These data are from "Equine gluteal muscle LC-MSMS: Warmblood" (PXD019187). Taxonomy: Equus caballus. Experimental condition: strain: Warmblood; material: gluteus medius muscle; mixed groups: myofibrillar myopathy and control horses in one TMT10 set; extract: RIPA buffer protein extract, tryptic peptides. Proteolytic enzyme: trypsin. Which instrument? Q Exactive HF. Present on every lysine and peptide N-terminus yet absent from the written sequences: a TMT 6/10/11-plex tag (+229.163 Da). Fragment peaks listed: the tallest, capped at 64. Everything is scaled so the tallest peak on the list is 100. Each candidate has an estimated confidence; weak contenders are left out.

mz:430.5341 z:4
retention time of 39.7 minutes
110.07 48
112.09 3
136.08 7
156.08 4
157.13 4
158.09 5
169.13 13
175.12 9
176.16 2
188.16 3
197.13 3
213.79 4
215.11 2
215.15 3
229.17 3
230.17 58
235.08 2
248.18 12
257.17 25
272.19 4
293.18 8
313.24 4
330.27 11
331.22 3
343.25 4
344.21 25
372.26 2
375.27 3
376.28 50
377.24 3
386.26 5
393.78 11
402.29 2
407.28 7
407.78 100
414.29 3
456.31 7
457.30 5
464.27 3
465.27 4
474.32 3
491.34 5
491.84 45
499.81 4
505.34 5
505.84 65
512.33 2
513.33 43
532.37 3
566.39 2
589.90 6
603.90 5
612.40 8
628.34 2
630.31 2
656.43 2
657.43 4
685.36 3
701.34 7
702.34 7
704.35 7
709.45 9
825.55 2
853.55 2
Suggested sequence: NLKPVPVHK
Assignment confidence: confident, 99%
Modifications: only the fixed ones
Chemical formula: C72[13C]12H142N17[15N]3O17
Calculated monoisotopic mass: 1718.1175 Da
Precursor mass error: -6.0 ppm
Intensity explained: 65%
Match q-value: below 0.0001
Fragment annotation:
mz,ion
110.07,H immonium
169.13,int PV-CO
197.13,int PV
230.17,cleaved tag
257.17,y2++
344.21,b1+
376.28,y1+
407.78,b3++
456.31,b4++
457.30,b2+
505.84,b5++
513.33,y2+
603.90,b7++
612.40,y3+
709.45,y4+